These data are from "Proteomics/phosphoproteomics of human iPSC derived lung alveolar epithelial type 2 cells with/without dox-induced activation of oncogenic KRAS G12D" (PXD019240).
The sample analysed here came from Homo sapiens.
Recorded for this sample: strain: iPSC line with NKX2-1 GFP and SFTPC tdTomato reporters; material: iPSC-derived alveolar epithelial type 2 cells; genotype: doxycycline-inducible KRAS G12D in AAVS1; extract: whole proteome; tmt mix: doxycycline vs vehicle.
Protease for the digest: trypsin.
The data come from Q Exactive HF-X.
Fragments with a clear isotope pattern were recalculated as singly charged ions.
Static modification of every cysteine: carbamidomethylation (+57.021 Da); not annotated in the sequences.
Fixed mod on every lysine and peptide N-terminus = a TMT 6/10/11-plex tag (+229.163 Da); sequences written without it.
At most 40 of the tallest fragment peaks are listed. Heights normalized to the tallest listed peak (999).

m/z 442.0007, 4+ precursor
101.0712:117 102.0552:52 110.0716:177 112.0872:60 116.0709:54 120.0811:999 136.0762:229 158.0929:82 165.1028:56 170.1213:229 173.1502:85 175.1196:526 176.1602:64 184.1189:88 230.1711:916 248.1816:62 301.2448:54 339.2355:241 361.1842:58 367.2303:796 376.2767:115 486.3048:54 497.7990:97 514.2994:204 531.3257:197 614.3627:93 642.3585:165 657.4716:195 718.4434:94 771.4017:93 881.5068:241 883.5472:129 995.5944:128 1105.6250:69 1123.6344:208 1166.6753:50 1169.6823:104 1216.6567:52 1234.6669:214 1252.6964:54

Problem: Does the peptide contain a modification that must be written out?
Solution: No, none.

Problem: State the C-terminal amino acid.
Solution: Arginine [R].

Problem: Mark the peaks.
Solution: 175.12 [y_1 +R], 361.18 [y_3 +AD], 718.44 [y_4 +K], 881.51 [y_5 +Y], 497.80 [y_6++ +L], 1123.63 [y_7 +E], 367.23 [b_1 +H], 184.12 [b_1++], 514.30 [b_2 +F], 642.36 [b_3 +Q], 771.40 [b_4 +E], 158.09 [y_1-NH3], 1105.63 [y_7-H2O], 1234.67 [y_8-NH3], 339.24 [a_1], 486.30 [a_2], 614.36 [a_3], 101.07 [imm Q], 102.06 [imm E], 110.07 [imm H], 112.09 [imm R-NH3], 120.08 [imm F], 136.08 [imm Y], 230.17 [cleaved tag]

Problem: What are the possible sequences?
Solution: HFQELYKADR (0.99)

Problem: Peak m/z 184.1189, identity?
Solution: m/z 184.1189 corresponds to b_1++, i.e. the first residue (H), charge 2+.

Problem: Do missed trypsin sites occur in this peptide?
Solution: Missed after K7; count 1.